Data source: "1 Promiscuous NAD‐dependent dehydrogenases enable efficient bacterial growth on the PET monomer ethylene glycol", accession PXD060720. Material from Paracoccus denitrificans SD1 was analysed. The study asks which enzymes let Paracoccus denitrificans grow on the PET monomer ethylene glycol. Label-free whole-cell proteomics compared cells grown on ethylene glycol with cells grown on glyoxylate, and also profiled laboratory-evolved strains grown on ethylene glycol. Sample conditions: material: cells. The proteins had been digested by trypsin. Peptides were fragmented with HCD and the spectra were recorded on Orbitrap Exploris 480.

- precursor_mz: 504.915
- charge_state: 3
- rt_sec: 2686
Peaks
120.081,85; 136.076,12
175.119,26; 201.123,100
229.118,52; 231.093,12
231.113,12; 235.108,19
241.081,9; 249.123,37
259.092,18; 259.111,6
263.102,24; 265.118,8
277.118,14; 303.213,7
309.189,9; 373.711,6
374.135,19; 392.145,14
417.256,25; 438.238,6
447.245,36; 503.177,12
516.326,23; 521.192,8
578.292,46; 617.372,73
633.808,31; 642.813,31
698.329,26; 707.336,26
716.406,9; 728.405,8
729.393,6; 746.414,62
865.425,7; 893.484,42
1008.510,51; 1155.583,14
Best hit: VEEFDFETVNKR 99%
PTMs: none
Calculated mass: 1511.7256 Da
Matched intensity: 92%
Backbone bonds with an ion: 11 of 11
Species: Paracoccus denitrificans
Measured neutral mass: 1511.723 Da
Fragment ions: 201.123 = a2 | 120.081 = imm. F | 617.372 = y5 | 746.414 = y6 | 229.118 = b2 | 1008.510 = y8 | 578.292 = y9^2+ | 893.484 = y7 | 249.123 = internal-EF-CO | 447.245 = y7^2+ | 642.813 = y10^2+ | 633.808 = y10-H2O^2+ | 698.329 = y11-H2O^2+ | 707.336 = y11^2+ | 175.119 = y1 | 417.256 = y3 | 263.102 = internal-FD | 516.326 = y4 | 235.108 = internal-FD-CO | 374.135 = internal-EFD-H2O | 259.092 = internal-EE | 392.145 = internal-EFD | 1155.583 = y9 | 277.118 = internal-EF | 241.081 = internal-EE-H2O | 309.189 = y5^2+ | 728.405 = y6-H2O | 303.213 = y2 | 373.711 = y6^2+ | 729.393 = y6-NH3 | 438.238 = y7-H2O^2+